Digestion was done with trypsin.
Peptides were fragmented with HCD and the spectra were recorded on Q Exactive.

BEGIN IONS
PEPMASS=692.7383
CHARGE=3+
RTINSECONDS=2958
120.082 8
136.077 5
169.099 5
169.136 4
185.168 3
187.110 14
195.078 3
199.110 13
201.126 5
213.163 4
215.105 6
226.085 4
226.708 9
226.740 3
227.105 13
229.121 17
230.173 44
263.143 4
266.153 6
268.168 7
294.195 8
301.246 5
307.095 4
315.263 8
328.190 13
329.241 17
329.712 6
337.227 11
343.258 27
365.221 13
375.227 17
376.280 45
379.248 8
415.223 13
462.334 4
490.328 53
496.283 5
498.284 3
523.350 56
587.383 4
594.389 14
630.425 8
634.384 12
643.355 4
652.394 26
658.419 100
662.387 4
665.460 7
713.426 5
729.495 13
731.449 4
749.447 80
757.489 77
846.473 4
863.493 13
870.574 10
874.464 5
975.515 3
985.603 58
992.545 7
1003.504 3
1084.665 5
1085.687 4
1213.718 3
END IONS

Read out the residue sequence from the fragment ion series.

The precursor m/z of 692.7383 at charge 3+ translates to a neutral mass of 2075.193 Da.

Stepping through the y ions from the C-terminus, beginning from water plus a proton (19.018):
y1 376.280: +357.262 = K(+229.16)
y2 523.350: +147.070 = F
y3 652.394: +129.044 = E
y4 749.447: +97.053 = P
y5 863.493: +114.046 = N
y6 992.545: +129.052 = E
Difference between MH+ and the last y ion: 1083.66 = a gap that this step does not resolve

Reading the b ions from the N-terminus, with a proton (1.007) as the start:
b1 343.258: +342.251 = L/I with the terminal +229.16
b2 490.328: +147.070 = F
b3 587.383: +97.055 = P
b4 658.419: +71.036 = A
b5 757.489: +99.070 = V
b6 870.574: +113.085 = L/I
b7 985.603: +115.029 = D
b8 1084.665: +99.062 = V
b9 1213.718: +129.053 = E

We match the spectrum to [TMT6plex]-IFPAVLDVENPEFK[TMT6plex], calculated mass 2075.171 Da. The ladders do not distinguish L from I.

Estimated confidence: high
Fragment ions:
  120.082 imm F
  169.099 PA internal
  185.168 VL-CO internal
  187.110 DV-CO internal
  199.110 PE-CO internal
  201.126 LD-CO internal
  213.163 VL internal
  215.105 DV internal
  227.105 PE internal
  229.121 LD internal
  230.173 whole tag
  268.168 PAV internal
  315.263 a1
  328.190 VLD internal
  343.258 b1
  375.227 y4^2
  376.280 y1
  462.334 a2
  490.328 b2
  496.283 PAVLD internal
  523.350 y2
  587.383 b3
  630.425 a4
  634.384 y3-H2O
  652.394 y3
  658.419 b4
  729.495 a5
  749.447 y4
  757.489 b5
  846.473 y5-NH3
  863.493 y5
  870.574 b6
  975.515 y6-NH3
  985.603 b7
  992.545 y6
  1084.665 b8
  1213.718 b9